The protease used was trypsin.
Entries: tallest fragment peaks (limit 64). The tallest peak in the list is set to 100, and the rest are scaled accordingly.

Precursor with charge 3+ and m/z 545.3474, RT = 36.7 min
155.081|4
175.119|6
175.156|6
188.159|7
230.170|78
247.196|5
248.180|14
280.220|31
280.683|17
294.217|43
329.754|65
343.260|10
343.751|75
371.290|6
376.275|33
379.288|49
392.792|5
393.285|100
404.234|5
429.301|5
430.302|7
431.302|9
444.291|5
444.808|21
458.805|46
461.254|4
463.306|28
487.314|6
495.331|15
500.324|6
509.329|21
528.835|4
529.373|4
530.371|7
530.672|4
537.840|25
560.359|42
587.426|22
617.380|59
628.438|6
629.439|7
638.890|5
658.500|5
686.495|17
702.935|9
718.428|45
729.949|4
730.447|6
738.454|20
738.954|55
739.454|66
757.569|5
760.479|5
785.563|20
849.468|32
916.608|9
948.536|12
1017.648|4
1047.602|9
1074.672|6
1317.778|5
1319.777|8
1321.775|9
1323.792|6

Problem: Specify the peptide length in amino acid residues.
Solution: It has 9 residues.

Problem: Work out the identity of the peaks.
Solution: 155.081 int. GP, 230.170 whole tag, 280.683 y3^2, 294.217 b1^2, 343.751 b2^2, 376.275 y1, 393.285 b3^2, 458.805 b4^2, 463.306 y2, 500.324 b5-18^2, 509.329 b5^2, 528.835 b6-18^2, 537.840 b6^2, 560.359 y3, 587.426 b1, 617.380 y4, 658.500 a2, 686.495 b2, 718.428 y5, 757.569 a3, 785.563 b3, 849.468 y6, 916.608 b4, 948.536 y7, 1017.648 b5, 1047.602 y8, 1074.672 b6

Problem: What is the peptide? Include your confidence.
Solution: (+229.16)-K(+229.16)VVMTGPSK(+229.16)
Match confidence: near certain

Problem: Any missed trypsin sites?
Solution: The enzyme failed to cut after K1, giving a count of 1.

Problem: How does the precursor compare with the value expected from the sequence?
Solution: The error is -0.1 ppm relative to the theoretical m/z of 545.3475.

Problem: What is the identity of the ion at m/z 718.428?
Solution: For m/z 718.428, the assignment is y5: the last 5 residues (TGPSK), charge 1+.